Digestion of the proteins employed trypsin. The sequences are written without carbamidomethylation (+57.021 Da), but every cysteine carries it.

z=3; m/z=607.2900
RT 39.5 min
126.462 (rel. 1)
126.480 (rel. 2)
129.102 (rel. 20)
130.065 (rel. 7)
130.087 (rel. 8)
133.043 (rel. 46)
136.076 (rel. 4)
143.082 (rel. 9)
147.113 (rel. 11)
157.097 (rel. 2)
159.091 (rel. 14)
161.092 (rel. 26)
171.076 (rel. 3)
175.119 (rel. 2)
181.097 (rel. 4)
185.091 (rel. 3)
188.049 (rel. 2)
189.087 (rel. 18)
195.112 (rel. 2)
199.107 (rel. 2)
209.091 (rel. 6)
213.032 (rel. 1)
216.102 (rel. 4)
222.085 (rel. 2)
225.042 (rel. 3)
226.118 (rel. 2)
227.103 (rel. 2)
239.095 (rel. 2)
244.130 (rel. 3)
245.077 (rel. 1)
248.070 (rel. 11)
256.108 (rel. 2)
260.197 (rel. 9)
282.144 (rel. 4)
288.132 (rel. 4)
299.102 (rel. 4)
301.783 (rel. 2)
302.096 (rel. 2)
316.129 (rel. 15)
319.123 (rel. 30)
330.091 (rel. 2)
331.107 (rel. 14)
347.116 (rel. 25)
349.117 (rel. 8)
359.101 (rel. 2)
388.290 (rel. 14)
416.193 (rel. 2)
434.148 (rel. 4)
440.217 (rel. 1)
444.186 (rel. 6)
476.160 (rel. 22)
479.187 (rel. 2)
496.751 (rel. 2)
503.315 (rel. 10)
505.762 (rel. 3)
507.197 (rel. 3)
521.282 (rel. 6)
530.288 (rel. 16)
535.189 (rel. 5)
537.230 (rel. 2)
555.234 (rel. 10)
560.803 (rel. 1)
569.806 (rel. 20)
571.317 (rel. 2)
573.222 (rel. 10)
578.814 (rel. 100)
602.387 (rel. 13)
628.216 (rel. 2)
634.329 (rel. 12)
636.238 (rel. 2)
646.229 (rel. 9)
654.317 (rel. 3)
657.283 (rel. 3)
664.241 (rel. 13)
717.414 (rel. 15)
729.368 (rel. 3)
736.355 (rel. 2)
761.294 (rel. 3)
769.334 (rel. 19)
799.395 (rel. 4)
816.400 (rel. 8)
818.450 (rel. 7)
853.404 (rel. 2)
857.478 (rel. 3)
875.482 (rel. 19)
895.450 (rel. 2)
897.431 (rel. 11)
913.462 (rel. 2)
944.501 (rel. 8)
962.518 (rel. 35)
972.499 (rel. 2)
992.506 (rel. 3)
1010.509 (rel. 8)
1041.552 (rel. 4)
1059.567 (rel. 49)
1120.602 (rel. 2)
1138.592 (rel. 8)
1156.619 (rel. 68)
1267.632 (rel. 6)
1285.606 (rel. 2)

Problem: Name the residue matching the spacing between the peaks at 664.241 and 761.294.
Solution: The peaks are 97.053 apart, matching proline (P) with residue mass 97.053.

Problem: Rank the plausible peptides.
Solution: TSCWEPPSGTDVDKLK
Reliability: 99%

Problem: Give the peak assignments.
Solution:
578.814: y11++
1156.619: y11
1059.567: y10
133.043: imm C(cam)
962.518: y9
319.123: internal CW-CO
161.092: a2
347.116: internal CW
476.160: internal CWE
569.806: y11-H2O++
129.102: y1-H2O
875.482: y8
189.087: b2
530.288: y10++
717.414: y6
316.129: internal WE
331.107: b3-H2O
388.290: y3
159.091: imm W
602.387: y5
664.241: b5
634.329: y12-H2O++
248.070: internal SC
147.113: y1
503.315: y4
646.229: b5-H2O
260.197: y2
349.117: b3
944.501: y9-H2O
130.087: y1-NH3
1138.592: y11-H2O
816.400: y14++
818.450: y7
209.091: internal EP-H2O
521.282: y10-H2O++
535.189: b4
434.148: internal SCW
282.144: internal PPS
288.132: internal WE-CO
1041.552: y10-H2O
244.130: internal DK
857.478: y8-H2O
185.091: internal PS
171.076: b2-H2O
761.294: b6
195.112: internal PP
199.107: internal EP-CO
227.103: internal EP
157.097: internal PS-CO
440.217: internal PPSGT

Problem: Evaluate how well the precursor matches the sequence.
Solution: +1.3 ppm, based on a calculated m/z of 607.2892.